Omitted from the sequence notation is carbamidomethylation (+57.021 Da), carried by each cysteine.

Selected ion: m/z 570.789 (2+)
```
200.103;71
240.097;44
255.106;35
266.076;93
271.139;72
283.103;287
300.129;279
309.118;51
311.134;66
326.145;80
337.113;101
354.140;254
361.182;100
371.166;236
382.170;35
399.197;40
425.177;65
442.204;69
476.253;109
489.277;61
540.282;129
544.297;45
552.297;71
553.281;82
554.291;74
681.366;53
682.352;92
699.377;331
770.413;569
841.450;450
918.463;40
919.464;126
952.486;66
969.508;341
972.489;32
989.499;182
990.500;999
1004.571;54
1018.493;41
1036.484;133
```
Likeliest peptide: (+43.01)-QQAAQPLGER, 0.99
Modified residues: carbamylation on the N-terminus; Cleavages seen: 5 of 9; From protein: Ethanolamine-phosphate cytidylyltransferase (PCYT2, Q99447); Protein's organism: Homo sapiens; Observed mass: 1139.563 Da; Residues whose order the peaks leave open: Q5-L7, G8-R10
Annotated peaks:
361.182 → y3 +GER
699.377 → y6 +QPL
770.413 → y7 +A
841.450 → y8 +A
969.508 → y9 +Q
300.129 → b2 +(+43.01)-QQ
371.166 → b3 +A
442.204 → b4 +A
554.291 → y5-NH3
681.366 → y6-H2O
682.352 → y6-NH3
952.486 → y9-NH3
476.253 → y9-H2O 2+
283.103 → b2-NH3
354.140 → b3-NH3
425.177 → b4-NH3
200.103 → int. QA
271.139 → int. QAA
399.197 → int. QAAQ

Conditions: The sample comes from Homo sapiens. Recorded for this sample: strain: BT-474; material: cultured breast cancer cells; extract: full proteome, hydrophilic strong anion exchange fractionation; fraction: 4. Cleaved with trypsin. Fragmentation | HCD.